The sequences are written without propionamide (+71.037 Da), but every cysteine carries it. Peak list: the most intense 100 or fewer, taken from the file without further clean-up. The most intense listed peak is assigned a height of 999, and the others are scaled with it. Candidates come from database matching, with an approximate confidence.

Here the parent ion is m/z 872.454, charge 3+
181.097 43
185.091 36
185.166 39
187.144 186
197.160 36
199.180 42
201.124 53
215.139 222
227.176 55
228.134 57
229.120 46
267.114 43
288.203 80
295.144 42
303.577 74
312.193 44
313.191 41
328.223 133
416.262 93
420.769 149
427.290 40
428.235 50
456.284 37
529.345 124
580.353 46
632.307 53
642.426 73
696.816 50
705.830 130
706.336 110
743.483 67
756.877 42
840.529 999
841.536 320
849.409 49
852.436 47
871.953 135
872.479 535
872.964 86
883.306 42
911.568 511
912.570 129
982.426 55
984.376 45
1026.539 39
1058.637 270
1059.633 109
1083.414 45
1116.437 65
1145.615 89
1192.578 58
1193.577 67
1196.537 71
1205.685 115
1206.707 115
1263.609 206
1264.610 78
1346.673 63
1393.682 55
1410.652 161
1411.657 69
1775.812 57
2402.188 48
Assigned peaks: y4 (416.262), y5 (529.345), y6 (642.426), y7 (743.483), y8 (840.529), y8 2+ (420.769), y9 (911.568), y9 2+ (456.284), y10 (1058.637), y11 (1205.685), b2 (215.139), b3 (328.223), b4 (427.290), b11 (1192.578), b12 (1263.609), b12 2+ (632.307), b13 (1410.652), b13 2+ (705.830), b16 (1775.812), b13-H2O 2+ (696.816), a2 (187.144), int. LL-CO (199.180), int. VT (201.124), int. LL (227.176), int. FF (295.144), int. PTI (312.193), b13 2+ iso1 (706.336), y8 iso1 (841.536), y9 iso1 (912.570), y10 iso1 (1059.633), b11 iso1 (1193.577), b12 iso1 (1264.610), b13 iso1 (1411.657)
Peptide call: TLLVTAHPDDEAM[Oxidation]FFAPTILGLAR
Reliability: almost certain, 99%
PTMs: oxidation on M13
Elemental formula: C119H187N29O35S
Theoretical neutral mass: 2614.3465 Da
Explained intensity: 69%
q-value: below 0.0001
From protein: N-acetylglucosaminyl-phosphatidylinositol de-N-acetylase (PIGL, A6QQ24)
Stretches of unproven order: T1-L2, T5-E11, G21-R24

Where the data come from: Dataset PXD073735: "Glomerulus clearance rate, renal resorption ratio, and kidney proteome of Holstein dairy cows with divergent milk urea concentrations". The sample is from Bos taurus. Protease for the digest: trypsin. Spectra were acquired on Q Exactive HF.